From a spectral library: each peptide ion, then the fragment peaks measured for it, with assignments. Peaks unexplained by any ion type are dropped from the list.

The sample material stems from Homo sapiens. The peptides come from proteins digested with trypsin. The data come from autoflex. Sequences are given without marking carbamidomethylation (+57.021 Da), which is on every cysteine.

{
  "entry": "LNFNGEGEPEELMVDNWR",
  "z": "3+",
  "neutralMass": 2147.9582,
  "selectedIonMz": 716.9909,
  "masses": [356.144,469.232,475.238,590.265,675.307,689.336,820.375,843.363,844.344,861.374,933.461,1062.502,1087.476,1216.512,1217.505],
  "heights": [210,119,126,673,117,979,1000,42,184,495,248,194,83,91,93],
  "ann": ["internal EPE","internal PEEL","y(3)","y(4)","b(6)","y(5)","y(6)","b(8)-H2O","b(8)-NH3","b(8)","y(7)","y(8)","b(10)","b(11)","b(11) 13C"]
}
Confidence: high

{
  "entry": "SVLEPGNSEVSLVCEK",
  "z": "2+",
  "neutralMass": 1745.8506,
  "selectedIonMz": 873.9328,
  "masses": [215.137,243.131,300.188,401.235,429.232,436.185,485.194,526.282,535.253,648.332,650.813,659.817,680.320,715.323,724.339,735.367,766.364,771.877,780.883,784.388,830.410,834.430,864.922,865.419,963.477,994.474,1012.491,1050.517,1164.552,1212.601,1221.569,1300.604,1318.627],
  "heights": [18,73,175,96,420,103,28,21,69,37,67,1000,18,27,167,197,30,45,105,26,21,40,34,121,50,24,50,48,36,25,52,19,360],
  "ann": ["internal LE-CO","internal LE","b(3)","a(4)","b(4)","y(3)","internal PGNSE","b(5)","y(4)","y(5)","y(12)-H2O++","y(12)++","b(7)-NH3","y(13)-H2O++","y(13)++","y(6)","b(8)-H2O","y(14)-H2O++","y(14)++","b(8)","y(15)++","y(7)","precursor-H2O++","precursor-NH3++","y(8)","b(10)-H2O","b(10)","y(9)","y(10)","b(12)","y(11)","y(12)-H2O","y(12)"]
}
Confidence: high